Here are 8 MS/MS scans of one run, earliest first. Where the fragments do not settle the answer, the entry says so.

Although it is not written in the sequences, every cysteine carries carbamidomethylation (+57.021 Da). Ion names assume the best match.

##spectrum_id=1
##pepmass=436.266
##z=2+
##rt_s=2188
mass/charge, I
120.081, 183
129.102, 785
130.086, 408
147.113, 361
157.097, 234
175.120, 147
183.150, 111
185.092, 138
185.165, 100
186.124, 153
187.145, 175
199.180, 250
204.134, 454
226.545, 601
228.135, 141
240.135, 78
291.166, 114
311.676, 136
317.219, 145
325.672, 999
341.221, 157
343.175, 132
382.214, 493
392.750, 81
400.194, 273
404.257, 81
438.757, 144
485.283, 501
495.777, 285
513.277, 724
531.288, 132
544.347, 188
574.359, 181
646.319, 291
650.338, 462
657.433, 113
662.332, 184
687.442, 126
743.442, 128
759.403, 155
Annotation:
- 129.102: y1-H2O
- 130.086: y1-NH3
- 147.113: y1
- 157.097: a2
- 185.092: b2
- 291.166: y3
- 392.750: y8^2+
- 404.257: y4
- 574.359: y6
- 687.442: y7
Sequences that fit:
  SPIAVLGSK	0.99
Monoisotopic mass: 870.5175 Da | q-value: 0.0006 | Precursor neutral mass: 870.517 Da
Likely co-fragmented peptide: RADGIHIINIGK (3+, m/z 436.26): y2 204.134, y3 317.219, b3 343.175, b4 400.194, b5 513.277, y5 544.347, b6 650.338, y6 657.433

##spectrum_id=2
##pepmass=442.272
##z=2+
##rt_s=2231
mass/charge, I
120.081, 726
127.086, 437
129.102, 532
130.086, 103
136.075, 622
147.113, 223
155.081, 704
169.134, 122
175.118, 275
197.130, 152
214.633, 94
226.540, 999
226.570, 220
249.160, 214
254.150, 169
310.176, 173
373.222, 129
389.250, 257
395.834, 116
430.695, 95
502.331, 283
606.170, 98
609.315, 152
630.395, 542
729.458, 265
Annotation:
- 127.086: a2
- 155.081: b2
- 175.118: y1
- 254.150: b3
- 389.250: y3
- 502.331: y4
- 630.395: y5
- 729.458: y6
Sequences that fit:
  GPVQILTR	0.99
Monoisotopic mass: 882.5287 Da | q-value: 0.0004 | Precursor neutral mass: 882.529 Da

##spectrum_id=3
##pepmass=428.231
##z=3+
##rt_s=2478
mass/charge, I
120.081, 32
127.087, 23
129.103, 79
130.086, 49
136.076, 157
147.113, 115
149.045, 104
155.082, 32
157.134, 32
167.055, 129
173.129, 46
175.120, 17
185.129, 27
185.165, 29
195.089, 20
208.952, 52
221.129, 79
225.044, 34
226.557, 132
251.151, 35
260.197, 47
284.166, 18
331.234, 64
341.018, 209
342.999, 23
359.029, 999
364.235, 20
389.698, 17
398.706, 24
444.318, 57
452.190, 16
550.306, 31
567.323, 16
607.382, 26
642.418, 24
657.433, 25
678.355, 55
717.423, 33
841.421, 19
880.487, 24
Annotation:
- 120.081: imm(F)
- 136.076: imm(Y)
- 175.120: y1
- 221.129: a2
- 717.423: y6
- 880.487: y7
Sequences that fit:
  TFGPYSDIKVR	0.90
Monoisotopic mass: 1281.6717 Da | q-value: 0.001 | Precursor neutral mass: 1281.671 Da
Likely co-fragmented peptide: LLHGEQYLAIK (3+, m/z 428.92): y1 147.113, y2 260.197, y3 331.234, b3 364.235, y4 444.318, y5 607.382, b6 678.355, b7 841.421

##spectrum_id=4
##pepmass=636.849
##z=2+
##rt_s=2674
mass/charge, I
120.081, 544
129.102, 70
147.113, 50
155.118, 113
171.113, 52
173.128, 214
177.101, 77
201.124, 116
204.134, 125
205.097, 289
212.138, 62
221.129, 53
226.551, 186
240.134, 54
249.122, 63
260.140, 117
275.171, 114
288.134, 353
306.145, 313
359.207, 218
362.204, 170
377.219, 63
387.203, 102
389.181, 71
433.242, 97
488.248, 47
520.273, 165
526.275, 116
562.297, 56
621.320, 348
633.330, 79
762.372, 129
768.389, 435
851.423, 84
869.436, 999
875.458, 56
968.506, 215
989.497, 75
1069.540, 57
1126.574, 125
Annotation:
- 171.113: b2
- 562.297: y6
- 633.330: y7
- 762.372: y8
- 875.458: y9
- 989.497: y10
Sequences that fit:
  AVINLEAAGTTGR	0.90
Monoisotopic mass: 1271.6834 Da | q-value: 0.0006 | Precursor neutral mass: 1271.683 Da

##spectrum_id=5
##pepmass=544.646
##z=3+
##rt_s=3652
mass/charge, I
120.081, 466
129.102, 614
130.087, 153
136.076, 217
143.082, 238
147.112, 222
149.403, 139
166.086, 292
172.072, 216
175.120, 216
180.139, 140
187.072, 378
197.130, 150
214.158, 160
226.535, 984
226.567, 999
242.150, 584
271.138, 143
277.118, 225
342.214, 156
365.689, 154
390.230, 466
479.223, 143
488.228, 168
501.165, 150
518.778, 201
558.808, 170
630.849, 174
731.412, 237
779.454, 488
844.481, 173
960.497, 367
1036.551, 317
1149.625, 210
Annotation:
- 143.082: b2
- 175.120: y1
- 214.158: a3
- 242.150: b3
- 390.230: y7^2+
- 518.778: y10^2+
- 630.849: y12-NH3^2+
- 779.454: y7
- 1036.551: y10
- 1149.625: y11
Sequences that fit:
  AAVLQLGEAPGHLLSR	0.90
Monoisotopic mass: 1630.9155 Da | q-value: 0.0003 | Precursor neutral mass: 1630.916 Da

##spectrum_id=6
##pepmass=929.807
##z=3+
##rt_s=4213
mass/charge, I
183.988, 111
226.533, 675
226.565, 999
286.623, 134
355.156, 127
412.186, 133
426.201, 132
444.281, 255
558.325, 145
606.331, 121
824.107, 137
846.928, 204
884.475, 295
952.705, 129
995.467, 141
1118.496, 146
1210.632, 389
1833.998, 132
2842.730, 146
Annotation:
- 355.156: b4-H2O
- 426.201: b5-H2O
- 444.281: y4
- 846.928: y16^2+
- 884.475: y8
- 1210.632: y11
Sequences that fit:
  EGSVAPELIAQPEGQAPQTPVEDPSLK	0.60
Precursor neutral mass: 2786.399 Da

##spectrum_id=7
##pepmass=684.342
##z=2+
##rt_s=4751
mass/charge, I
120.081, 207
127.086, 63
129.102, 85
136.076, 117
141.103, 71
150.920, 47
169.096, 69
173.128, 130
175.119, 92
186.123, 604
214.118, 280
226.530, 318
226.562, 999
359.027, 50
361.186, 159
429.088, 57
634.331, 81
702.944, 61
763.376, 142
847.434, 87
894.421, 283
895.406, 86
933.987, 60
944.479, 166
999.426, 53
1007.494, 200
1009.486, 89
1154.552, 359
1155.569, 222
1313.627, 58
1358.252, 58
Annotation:
- 120.081: imm(F)
- 175.119: y1
- 186.123: a2
- 214.118: b2
- 361.186: b3
- 634.331: y5
- 763.376: y6
- 894.421: y7
- 1007.494: y8
- 1154.552: y9
Sequences that fit:
  NVFLMEATWTR	0.99
Monoisotopic mass: 1366.6704 Da | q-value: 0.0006 | Precursor neutral mass: 1366.669 Da

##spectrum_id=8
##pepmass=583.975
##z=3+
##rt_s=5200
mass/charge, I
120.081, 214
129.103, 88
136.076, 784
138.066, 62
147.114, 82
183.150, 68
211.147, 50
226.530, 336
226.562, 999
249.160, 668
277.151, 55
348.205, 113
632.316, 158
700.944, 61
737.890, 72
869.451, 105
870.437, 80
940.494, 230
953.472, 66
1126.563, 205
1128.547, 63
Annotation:
- 120.081: imm(F)
- 129.103: y1-H2O
- 136.076: imm(Y)
- 147.114: y1
- 249.160: a2
- 277.151: b2
- 348.205: int PLH
- 632.316: y11^2+
- 869.451: y8
- 940.494: y9
- 1126.563: y10
Sequences that fit:
  YIPLHWASNFFGGLK	0.90
Monoisotopic mass: 1748.9039 Da | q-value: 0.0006 | Precursor neutral mass: 1748.903 Da

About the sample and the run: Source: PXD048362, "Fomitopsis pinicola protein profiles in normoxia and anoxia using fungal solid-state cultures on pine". The material is from Fomitopsis pinicola. Protein cleavage by trypsin. Mass spectrometer: Orbitrap Exploris 480.